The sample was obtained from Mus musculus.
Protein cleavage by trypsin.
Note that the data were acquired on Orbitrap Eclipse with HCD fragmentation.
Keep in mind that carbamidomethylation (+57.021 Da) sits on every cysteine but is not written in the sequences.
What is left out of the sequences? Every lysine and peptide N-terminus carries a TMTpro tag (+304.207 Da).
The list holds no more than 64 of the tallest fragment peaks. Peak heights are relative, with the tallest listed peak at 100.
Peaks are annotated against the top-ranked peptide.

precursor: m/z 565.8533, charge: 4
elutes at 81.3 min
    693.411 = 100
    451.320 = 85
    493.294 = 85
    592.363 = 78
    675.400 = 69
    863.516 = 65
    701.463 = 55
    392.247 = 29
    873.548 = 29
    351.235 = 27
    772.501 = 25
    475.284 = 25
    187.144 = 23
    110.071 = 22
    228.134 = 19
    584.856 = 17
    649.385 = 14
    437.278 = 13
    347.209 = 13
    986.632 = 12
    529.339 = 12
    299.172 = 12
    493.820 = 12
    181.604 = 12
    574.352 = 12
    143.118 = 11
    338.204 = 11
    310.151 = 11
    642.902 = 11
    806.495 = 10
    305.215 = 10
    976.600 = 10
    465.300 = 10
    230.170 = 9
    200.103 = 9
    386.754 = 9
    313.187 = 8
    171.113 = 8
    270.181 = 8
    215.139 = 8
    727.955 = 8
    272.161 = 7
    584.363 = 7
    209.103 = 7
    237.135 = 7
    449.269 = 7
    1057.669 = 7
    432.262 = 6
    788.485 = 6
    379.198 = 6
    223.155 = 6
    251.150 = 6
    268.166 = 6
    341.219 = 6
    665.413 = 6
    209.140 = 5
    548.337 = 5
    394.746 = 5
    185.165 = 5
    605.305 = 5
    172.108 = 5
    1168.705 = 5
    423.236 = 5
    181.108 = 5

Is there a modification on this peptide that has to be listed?
No, there is none to report.

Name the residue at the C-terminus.
That is lysine (K).

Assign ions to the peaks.
451.320 y1 | 701.463 y3 | 351.235 y3^2 | 772.501 y4 | 386.754 y4^2 | 873.548 y5 | 437.278 y5^2 | 986.632 y6 | 493.820 y6^2 | 1057.669 y7 | 529.339 y7^2 | 642.902 y9^2 | 727.955 y11^2 | 392.247 b1 | 493.294 b2 | 592.363 b3 | 693.411 b4 | 806.495 b5 | 863.516 b6 | 976.600 b7 | 1168.705 y8-NH3 | 584.363 y8-H2O^2 | 584.856 y8-NH3^2 | 475.284 b2-H2O | 574.352 b3-H2O | 675.400 b4-H2O | 788.485 b5-H2O | 465.300 a2 | 665.413 a4 | 143.118 int. IG-CO | 171.113 int. IG | 172.108 int. QA-CO | 181.108 int. AH-CO | 187.144 int. TI-CO | 200.103 int. QA | 209.103 int. AH | 215.139 int. TI | 223.155 int. HL-CO | 228.134 int. VQ | 251.150 int. HL | 270.181 int. GLV | 272.161 int. TIG | 299.172 int. VQA | 310.151 int. TAH | 313.187 int. QAL | 341.219 int. LVQ | 423.236 int. LTAH | 110.071 imm H | 305.215 whole tag

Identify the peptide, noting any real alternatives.
STVTIGLVQALTAHLK (99%)

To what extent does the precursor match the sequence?
theoretical_mz=565.8526; error=+1.3 ppm.

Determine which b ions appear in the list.
b1, b2, b3, b4, b5, b6 and b7.